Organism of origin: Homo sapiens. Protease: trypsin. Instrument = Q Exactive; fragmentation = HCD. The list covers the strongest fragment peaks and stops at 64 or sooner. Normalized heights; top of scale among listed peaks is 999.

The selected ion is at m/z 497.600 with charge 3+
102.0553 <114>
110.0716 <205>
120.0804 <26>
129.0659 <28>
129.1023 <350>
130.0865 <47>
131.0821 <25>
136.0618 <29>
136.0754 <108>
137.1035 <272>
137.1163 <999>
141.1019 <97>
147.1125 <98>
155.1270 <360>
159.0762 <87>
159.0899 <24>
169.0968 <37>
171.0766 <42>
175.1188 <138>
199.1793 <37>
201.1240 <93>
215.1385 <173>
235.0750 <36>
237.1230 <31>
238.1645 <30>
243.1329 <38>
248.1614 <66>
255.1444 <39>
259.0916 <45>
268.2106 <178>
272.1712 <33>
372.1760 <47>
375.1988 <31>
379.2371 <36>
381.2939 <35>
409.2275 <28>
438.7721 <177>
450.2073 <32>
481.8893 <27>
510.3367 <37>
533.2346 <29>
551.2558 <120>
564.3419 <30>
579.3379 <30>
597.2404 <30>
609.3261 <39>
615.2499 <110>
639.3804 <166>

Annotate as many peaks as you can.
155.13: y_1
268.21: y_2
381.29: y_3
510.34: y_4
639.38: y_5
438.77: y_7(2+)
564.34: y_9(2+)
235.08: b_2
615.25: b_5
137.12: y_1-18
171.08: b_2-64
551.26: b_5-64
597.24: b_5-18
372.18: internal-EEI
102.06: imm E

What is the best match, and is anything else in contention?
{"M[+15.9949]SEK[+8.0142]DTK[+8.0142]EEILK[+8.0142]": "high"}

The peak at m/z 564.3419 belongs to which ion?
The identity of the m/z 564.3419 peak is y_9(2+): the last 9 residues (KDTKEEILK), charge 2+.

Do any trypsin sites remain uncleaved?
No, none.

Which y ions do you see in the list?
y1, y2, y3, y4, y5, y7 and y9.